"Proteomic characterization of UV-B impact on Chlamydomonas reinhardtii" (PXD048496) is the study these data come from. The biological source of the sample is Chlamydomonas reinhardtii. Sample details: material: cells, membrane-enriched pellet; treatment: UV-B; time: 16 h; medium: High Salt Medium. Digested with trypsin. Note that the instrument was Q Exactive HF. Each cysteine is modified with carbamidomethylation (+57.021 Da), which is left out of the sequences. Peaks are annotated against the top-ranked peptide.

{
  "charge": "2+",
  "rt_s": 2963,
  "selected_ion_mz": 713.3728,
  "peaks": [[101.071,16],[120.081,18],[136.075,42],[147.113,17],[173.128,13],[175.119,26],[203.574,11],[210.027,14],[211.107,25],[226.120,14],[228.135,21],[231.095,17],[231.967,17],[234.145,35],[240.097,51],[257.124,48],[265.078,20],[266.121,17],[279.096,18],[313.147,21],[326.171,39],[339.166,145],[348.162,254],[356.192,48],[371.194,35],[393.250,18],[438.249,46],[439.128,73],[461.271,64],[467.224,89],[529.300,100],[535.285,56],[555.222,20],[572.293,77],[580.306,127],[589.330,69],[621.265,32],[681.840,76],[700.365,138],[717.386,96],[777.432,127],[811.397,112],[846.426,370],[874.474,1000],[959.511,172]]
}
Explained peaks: 147.113 y1 +K, 234.145 y2 +S, 461.271 y4 +LN, 589.330 y5 +Q, 717.386 y6 +Q, 846.426 y7 +E, 959.511 y8 +L, 211.107 b2 +(-17.03)-QV, 339.166 b3 +Q, 467.224 b4 +Q, 580.306 b5 +L, 572.293 y5-NH3, 700.365 y6-NH3, 535.285 y9-H2O^2, 356.192 int. VQQ, 371.194 int. QLE, 101.071 immonium Q
Candidate sequences:
1) (-17.03)-QVQQLEQQLNSK | 0.99
Modifications: cyclisation to pyroglutamate on the N-terminus; Formula: C60H100N18O22; Intensity explained: 41%; Cleavages seen: 9 of 11; Organism: Chlamydomonas reinhardtii; Order taken from the database: Q1-V2, L9-N10